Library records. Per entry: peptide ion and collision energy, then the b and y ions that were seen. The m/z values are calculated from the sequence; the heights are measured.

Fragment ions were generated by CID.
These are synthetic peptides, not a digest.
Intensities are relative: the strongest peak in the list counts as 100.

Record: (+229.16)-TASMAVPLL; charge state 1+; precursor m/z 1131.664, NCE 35
402.26;3.0 = b2
489.29;11.0 = b3
620.33;30.0 = b4
691.36;100.0 = b5
790.43;52.0 = b6
887.49;4.0 = b7
1000.57;25.0 = b8

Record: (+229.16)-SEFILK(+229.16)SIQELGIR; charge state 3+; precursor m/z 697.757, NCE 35
229.66;8.0 = y4^2
288.20;1.0 = y2
317.20;4.0 = b1
345.22;3.0 = y3
446.24;15.0 = b2
458.31;36.0 = y4
587.35;5.0 = y5
588.87;39.0 = b6^2
593.31;16.0 = b3
632.39;27.0 = b7^2
636.90;8.0 = y9^2
688.93;12.0 = b8^2
706.40;11.0 = b4
715.41;9.0 = y6
749.98;9.0 = y11^2
752.96;38.0 = b9^2
817.48;100.0 = b10^2
819.48;10.0 = b5
823.51;32.0 = y12^2
828.49;7.0 = y7
874.02;24.0 = b11^2
888.04;15.0 = y13^2
902.53;67.0 = b12^2
915.53;21.0 = y8
959.08;29.0 = b13^2
1272.78;3.0 = y9
1385.87;1.0 = y10

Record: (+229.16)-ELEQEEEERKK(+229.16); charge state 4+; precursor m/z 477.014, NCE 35
188.64;2.0 = y1^2
220.83;2.0 = y3^3
263.84;1.0 = y4^3
306.86;3.0 = y5^3
330.74;22.0 = y3^2
349.87;4.0 = y6^3
359.21;28.0 = b1
376.28;19.0 = y1
392.89;8.0 = y7^3
395.26;12.0 = y4^2
435.57;16.0 = y8^3
459.78;50.0 = y5^2
472.30;16.0 = b2
504.37;5.0 = y2
510.59;4.0 = b10^3
516.28;14.0 = y10^3
524.30;80.0 = y6^2
588.82;100.0 = y7^2
601.34;51.0 = b3
652.85;35.0 = y8^2
660.47;4.0 = y3
701.34;4.0 = b9^2
717.38;2.0 = y9^2
729.40;12.0 = b4
765.39;3.0 = b10^2
789.51;1.0 = y4
858.44;4.0 = b5

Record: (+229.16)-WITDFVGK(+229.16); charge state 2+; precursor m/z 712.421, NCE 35
376.28;10.0 = y1
416.25;36.0 = b1
433.30;25.0 = y2
504.80;2.0 = y7^2
529.33;27.0 = b2
532.37;16.0 = y3
630.38;14.0 = b3
679.43;100.0 = y4
745.41;76.0 = b4
794.46;14.0 = y5
892.48;18.0 = b5
895.51;49.0 = y6
991.55;18.0 = b6
1008.59;40.0 = y7
1048.57;6.0 = b7